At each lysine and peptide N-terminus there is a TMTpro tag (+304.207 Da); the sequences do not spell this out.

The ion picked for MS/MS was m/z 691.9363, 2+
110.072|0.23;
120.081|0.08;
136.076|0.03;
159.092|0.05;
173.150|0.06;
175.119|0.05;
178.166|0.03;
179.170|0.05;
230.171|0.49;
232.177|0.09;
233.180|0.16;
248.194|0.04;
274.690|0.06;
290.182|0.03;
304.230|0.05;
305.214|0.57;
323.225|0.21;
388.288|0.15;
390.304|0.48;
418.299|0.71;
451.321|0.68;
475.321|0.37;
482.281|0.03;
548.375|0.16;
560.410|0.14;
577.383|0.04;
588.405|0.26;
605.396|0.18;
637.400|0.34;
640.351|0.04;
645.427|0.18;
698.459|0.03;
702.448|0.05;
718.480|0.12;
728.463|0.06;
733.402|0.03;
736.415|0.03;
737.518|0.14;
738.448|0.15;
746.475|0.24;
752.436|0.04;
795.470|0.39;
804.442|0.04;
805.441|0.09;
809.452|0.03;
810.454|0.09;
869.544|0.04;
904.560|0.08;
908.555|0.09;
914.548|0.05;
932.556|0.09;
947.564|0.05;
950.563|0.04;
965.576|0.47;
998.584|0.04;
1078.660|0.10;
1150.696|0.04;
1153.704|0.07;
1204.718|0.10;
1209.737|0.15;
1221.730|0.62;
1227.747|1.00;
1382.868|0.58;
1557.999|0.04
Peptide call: IGLGTWK [0.50] or LGLGTWK [0.50]
The sequence fits with Ile and with Leu.
Precursor neutral mass: 1381.858 Da
Peak annotations (top candidate): y1 = 451.321, y2 = 637.400, y3 = 738.448, y4 = 795.470, y5 = 908.555, y6 = 965.576, b1 = 418.299, b2 = 475.321, b3 = 588.405, b4 = 645.427, b5 = 746.475, b6 = 932.556, y6-H2O = 947.564, b5-H2O = 728.463, b6-H2O = 914.548, a1 = 390.304, a3 = 560.410, a5 = 718.480, a6 = 904.560, precursor = 1382.868, W immonium = 159.092, tag ion = 305.214

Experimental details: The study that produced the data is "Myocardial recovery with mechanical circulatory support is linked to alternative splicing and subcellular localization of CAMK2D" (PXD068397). The sample comes from Homo sapiens. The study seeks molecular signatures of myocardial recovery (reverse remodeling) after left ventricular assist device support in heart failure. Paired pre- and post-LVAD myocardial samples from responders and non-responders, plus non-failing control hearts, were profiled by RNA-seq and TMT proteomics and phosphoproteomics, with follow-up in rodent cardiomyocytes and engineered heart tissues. Cleavage enzyme: trypsin. Instrument of acquisition: Q Exactive HF-X. Fragment m/z values are singly charged equivalents where a charge could be assigned, and as recorded otherwise.